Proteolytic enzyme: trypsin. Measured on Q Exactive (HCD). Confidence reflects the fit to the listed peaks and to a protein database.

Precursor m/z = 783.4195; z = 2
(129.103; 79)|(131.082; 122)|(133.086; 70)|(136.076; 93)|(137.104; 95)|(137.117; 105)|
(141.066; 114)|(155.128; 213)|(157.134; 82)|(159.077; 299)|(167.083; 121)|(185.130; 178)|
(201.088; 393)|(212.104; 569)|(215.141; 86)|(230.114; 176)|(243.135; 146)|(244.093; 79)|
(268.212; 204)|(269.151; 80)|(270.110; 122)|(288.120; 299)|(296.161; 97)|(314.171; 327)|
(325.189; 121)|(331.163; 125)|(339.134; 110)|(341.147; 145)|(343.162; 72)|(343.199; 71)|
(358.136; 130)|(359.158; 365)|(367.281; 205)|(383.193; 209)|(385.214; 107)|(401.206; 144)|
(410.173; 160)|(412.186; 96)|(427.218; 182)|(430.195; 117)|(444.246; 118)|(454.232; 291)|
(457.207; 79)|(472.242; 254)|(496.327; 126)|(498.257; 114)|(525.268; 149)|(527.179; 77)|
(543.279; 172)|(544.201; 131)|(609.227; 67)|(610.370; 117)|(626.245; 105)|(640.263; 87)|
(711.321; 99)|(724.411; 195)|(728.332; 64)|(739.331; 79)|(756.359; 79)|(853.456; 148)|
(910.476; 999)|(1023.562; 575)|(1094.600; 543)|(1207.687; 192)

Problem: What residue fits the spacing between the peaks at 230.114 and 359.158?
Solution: Delta = 129.044; match: glutamate (E) (residue mass 129.043).

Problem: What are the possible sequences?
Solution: ASAELALGENNEVLK[Label:13C(6)15N(2)]
Confidence: 0.99

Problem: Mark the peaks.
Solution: a2 at 131.082, y1-18 at 137.117, b2-18 at 141.066, y1 at 155.128, int(LA-28) at 157.134, b2 at 159.077, int(LA) at 185.130, int(AE) at 201.088, b3-18 at 212.104, int(EL-28) at 215.141, b3 at 230.114, int(EL) at 243.135, int(EN) at 244.093, y2 at 268.212, int(SAE-18) at 270.110, int(SAE) at 288.120, int(AEL-18) at 296.161, int(AEL) at 314.171, a4 at 331.163, b4-18 at 341.147, int(NEV) at 343.162, int(ENN) at 358.136, b4 at 359.158, y3 at 367.281, int(SAEL) at 401.206, a5 at 444.246, b5-18 at 454.232, int(NNEV) at 457.207, b5 at 472.242, y4 at 496.327, b6-18 at 525.268, b6 at 543.279, y5 at 610.370, y6 at 724.411, y7 at 853.456, y8 at 910.476, y9 at 1023.562, y10 at 1094.600, y11 at 1207.687

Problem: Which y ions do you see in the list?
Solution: y1, y2, y3, y4, y5, y6, y7, y8, y9, y10 and y11.